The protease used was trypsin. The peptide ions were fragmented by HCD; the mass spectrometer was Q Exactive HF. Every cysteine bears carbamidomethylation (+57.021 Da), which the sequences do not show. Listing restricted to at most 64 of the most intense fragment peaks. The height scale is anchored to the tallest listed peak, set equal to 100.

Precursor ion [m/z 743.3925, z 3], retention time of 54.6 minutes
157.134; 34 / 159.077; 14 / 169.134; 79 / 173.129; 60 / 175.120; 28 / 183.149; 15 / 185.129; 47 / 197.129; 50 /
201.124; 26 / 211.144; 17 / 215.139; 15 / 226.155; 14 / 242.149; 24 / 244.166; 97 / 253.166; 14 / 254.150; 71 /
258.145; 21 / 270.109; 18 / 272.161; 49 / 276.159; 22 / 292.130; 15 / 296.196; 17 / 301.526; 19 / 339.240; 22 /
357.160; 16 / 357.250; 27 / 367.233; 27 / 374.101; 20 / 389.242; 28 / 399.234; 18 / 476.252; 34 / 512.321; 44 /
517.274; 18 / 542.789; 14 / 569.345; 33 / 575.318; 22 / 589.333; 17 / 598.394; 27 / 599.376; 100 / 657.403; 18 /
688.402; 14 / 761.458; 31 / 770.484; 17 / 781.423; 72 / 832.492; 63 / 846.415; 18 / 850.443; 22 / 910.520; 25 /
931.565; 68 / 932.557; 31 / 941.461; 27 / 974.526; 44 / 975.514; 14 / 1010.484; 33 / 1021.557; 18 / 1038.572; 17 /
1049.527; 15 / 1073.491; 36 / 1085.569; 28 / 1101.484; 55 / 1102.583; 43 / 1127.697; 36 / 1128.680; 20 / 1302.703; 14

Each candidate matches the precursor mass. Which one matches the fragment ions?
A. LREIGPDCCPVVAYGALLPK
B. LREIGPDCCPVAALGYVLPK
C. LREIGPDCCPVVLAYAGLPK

Choose A, LREIGPDCCPVVAYGALLPK.

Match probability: 99%
Labelled peaks: y2 +PK 244.166; y3 +L 357.250; y6 +GAL 598.394; y7 +Y 761.458; y8 +A 832.492; y9 +V 931.565; y11 +PV 1127.697; b3 +LRE 399.234; b4 +I 512.321; b5 +G 569.345; b7 +PD 781.423; b8 +C 941.461; b9 +C 1101.484; y2-H2O 226.155; y3-H2O 339.240; y19-NH3++ 1049.527; b2-NH3 253.166; a9 1073.491; internal-GAL 242.149; internal-GPD 270.109; internal-AYG 292.130; internal-PVV 296.196; internal-CPV 357.160; internal-PVVA 367.233